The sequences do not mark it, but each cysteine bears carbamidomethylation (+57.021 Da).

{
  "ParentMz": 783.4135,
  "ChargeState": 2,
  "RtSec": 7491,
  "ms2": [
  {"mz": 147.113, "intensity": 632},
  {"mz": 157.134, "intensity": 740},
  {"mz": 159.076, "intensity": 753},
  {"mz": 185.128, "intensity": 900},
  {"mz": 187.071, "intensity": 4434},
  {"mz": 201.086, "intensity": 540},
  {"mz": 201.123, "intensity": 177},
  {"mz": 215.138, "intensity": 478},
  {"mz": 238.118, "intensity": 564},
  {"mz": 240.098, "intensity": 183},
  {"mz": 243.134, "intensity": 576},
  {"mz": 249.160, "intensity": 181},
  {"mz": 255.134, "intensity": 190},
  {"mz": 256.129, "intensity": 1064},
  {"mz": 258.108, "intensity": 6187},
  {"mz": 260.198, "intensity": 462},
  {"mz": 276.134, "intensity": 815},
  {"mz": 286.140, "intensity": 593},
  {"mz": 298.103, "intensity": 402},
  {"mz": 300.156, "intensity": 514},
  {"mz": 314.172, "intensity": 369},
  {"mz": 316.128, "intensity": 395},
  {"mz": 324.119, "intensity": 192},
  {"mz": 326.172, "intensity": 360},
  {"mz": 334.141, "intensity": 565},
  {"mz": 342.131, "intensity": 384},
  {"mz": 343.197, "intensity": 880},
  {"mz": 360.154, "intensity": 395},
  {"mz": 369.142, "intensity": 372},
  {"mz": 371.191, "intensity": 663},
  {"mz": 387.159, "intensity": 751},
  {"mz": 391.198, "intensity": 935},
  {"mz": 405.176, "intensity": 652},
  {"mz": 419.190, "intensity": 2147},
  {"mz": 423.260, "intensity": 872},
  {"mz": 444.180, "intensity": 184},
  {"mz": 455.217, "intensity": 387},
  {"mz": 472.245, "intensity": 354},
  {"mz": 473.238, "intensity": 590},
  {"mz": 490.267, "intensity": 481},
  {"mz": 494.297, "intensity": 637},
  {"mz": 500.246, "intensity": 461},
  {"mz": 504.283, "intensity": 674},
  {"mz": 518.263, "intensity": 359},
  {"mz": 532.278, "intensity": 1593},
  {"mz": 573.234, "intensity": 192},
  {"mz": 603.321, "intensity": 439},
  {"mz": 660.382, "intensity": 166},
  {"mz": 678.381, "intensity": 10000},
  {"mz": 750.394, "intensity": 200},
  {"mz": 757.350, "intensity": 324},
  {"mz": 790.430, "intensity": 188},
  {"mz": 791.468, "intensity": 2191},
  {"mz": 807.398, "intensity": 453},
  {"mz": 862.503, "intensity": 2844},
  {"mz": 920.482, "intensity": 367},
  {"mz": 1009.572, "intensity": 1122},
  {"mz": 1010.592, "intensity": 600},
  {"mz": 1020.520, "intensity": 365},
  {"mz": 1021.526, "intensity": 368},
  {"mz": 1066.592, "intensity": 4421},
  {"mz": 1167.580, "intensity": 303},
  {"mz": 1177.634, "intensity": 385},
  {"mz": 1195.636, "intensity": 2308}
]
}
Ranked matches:
#1 GEALEGFAIPSAYIK, probability 99%
Modified residues: none | Formula: C73H112N16O22 | Monoisotopic mass: 1564.8137 Da | Precursor error: -0.8 ppm | Cleavages seen: 12 of 14 | Protein's organism: Bdellovibrio bacteriovorus | Neutral mass: 1564.812 Da
Fragment annotation: y1 (147.113) | int AL-CO (157.134) | a2 (159.076) | int AL (185.128) | b2 (187.071) | int EA (201.086) | int LE-CO (215.138) | int PSA-H2O (238.118) | b3-H2O (240.098) | int LE (243.134) | int PSA (256.129) | b3 (258.108) | y2 (260.198) | int GFA (276.134) | int LEG (300.156) | int EAL (314.172) | int EGF-H2O (316.128) | int EGF (334.141) | a4 (343.197) | b4 (371.191) | int EGFA (405.176) | int PSAY (419.190) | y3 (423.260) | y4 (494.297) | int PSAYI (532.278) | y6 (678.381) | b8-H2O (757.350) | y7 (791.468) | y8 (862.503) | y9 (1009.572) | y10 (1066.592) | y11-H2O (1177.634) | y11 (1195.636)

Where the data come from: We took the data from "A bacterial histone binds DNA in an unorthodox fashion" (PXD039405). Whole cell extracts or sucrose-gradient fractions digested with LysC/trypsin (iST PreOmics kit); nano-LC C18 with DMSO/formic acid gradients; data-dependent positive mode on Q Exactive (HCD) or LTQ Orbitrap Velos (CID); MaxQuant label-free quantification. The sample: organism: Bdellovibrio bacteriovorus; material: cells; extract: whole cell extract; method: Q Exactive, HCD, 120 min gradient. Digested with trypsin. Fragmentation | HCD.